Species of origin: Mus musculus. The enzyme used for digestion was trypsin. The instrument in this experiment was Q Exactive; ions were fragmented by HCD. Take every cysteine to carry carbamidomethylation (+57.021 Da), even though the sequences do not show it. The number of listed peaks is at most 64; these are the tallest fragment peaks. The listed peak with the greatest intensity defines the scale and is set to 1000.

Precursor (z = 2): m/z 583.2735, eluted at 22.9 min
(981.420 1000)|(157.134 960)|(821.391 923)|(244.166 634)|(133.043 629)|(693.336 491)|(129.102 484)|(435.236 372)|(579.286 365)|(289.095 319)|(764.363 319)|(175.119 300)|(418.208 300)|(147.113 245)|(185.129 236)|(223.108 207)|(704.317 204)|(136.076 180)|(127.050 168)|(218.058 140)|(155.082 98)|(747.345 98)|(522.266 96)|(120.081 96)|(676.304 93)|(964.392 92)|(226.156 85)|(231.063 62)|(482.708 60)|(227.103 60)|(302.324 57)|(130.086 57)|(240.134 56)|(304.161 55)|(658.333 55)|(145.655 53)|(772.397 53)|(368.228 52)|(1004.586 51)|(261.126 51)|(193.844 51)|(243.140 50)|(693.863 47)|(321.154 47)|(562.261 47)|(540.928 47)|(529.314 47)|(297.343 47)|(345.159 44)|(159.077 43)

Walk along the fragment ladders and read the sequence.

With m/z 583.2735 and charge 2+, the precursor has a neutral mass of 1164.532 Da.

Take water plus a proton (19.018) as the start and read the y series from the C-terminus:
y1 175.119: +156.101 = R
y3 435.236: +260.117 = a mass that would fit L/I + M(+15.99), or P + Y
y4 522.266: +87.030 = S
y5 579.286: +57.020 = G
y6 693.336: +114.050 = N
y7 764.363: +71.027 = A
y8 821.391: +57.028 = G
y9 981.420: +160.029 = C(+57.02)
Interval from the last y ion to the full peptide (MH+): 184.12 = a mass that would fit A + L/I

For the b series, read from the N-terminus and start from a proton (1.007):
b2 185.129: +184.122 = a mass that would fit A + L/I
b3 345.159: +160.030 = C(+57.02)

What the steps support is [184.122]CGANGS[260.117]R; they leave the rest open.

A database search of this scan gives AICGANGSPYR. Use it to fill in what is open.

AI accounts for the 184.122 gap (calc. 184.121).
PY accounts for the 260.117 gap (calc. 260.116).
Total: 1164.535 Da calculated, 1164.532 Da from the precursor.

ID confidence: very high, 99%
Labelled peaks: imm(C(cam)) = 133.04; imm(Y) = 136.08; a2 = 157.13; y1 = 175.12; b2 = 185.13; int CG = 218.06; int PY = 261.13; int CGA = 289.10; y2-NH3 = 321.15; b3 = 345.16; y3-NH3 = 418.21; y3 = 435.24; y4 = 522.27; y5-NH3 = 562.26; y5 = 579.29; y6-NH3 = 676.30; y6 = 693.34; y7-NH3 = 747.35; y7 = 764.36; y8 = 821.39; y9-NH3 = 964.39; y9 = 981.42